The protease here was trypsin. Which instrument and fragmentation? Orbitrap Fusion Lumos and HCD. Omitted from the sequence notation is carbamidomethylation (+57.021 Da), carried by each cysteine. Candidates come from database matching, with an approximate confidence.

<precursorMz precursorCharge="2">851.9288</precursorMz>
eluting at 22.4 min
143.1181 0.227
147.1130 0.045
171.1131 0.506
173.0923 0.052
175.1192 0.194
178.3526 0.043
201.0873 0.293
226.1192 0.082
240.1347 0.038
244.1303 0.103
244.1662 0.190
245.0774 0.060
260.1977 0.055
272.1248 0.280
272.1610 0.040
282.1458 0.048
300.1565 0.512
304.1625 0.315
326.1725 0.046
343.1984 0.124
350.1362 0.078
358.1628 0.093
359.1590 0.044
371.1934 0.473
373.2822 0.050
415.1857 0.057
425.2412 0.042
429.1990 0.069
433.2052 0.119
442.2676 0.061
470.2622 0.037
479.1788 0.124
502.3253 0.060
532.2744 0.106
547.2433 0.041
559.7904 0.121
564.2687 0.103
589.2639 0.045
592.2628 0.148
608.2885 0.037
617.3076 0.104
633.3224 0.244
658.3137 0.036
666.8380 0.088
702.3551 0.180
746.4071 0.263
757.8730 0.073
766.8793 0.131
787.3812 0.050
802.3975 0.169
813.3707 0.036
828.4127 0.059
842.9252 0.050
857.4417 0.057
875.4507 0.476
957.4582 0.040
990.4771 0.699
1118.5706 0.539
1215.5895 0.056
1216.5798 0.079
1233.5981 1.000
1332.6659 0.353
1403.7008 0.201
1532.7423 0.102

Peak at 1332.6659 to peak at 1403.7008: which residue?
Difference 71.0349, in line with alanine (A) (residue mass 71.0371).

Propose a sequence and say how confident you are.
VAEAVDKDELTVEER
Assignment confidence: 99%

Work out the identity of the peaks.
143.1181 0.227 a2
147.1130 0.045 none
171.1131 0.506 b2
173.0923 0.052 int. AE-CO
175.1192 0.194 y1
178.3526 0.043 none
201.0873 0.293 int. AE
226.1192 0.082 none
240.1347 0.038 none
244.1303 0.103 int. DK
244.1662 0.190 none
245.0774 0.060 int. DE
260.1977 0.055 none
272.1248 0.280 int. AEA
272.1610 0.040 a3
282.1458 0.048 b3-H2O
300.1565 0.512 b3
304.1625 0.315 y2
326.1725 0.046 none
343.1984 0.124 a4
350.1362 0.078 none
358.1628 0.093 int. DEL
359.1590 0.044 int. DKD
371.1934 0.473 b4
373.2822 0.050 none
415.1857 0.057 int. EAVD
425.2412 0.042 none
429.1990 0.069 none
433.2052 0.119 y3
442.2676 0.061 a5
470.2622 0.037 b5
479.1788 0.124 none
502.3253 0.060 none
532.2744 0.106 y4
547.2433 0.041 none
559.7904 0.121 y9^2+
564.2687 0.103 none
589.2639 0.045 none
592.2628 0.148 none
608.2885 0.037 none
617.3076 0.104 y10^2+
633.3224 0.244 y5
658.3137 0.036 none
666.8380 0.088 y11^2+
702.3551 0.180 y12^2+
746.4071 0.263 y6
757.8730 0.073 y13-H2O^2+
766.8793 0.131 y13^2+
787.3812 0.050 none
802.3975 0.169 y14^2+
813.3707 0.036 none
828.4127 0.059 b8
842.9252 0.050 precursor-H2O^2+
857.4417 0.057 y7-H2O
875.4507 0.476 y7
957.4582 0.040 b9
990.4771 0.699 y8
1118.5706 0.539 y9
1215.5895 0.056 y10-H2O
1216.5798 0.079 y10-NH3
1233.5981 1.000 y10
1332.6659 0.353 y11
1403.7008 0.201 y12
1532.7423 0.102 y13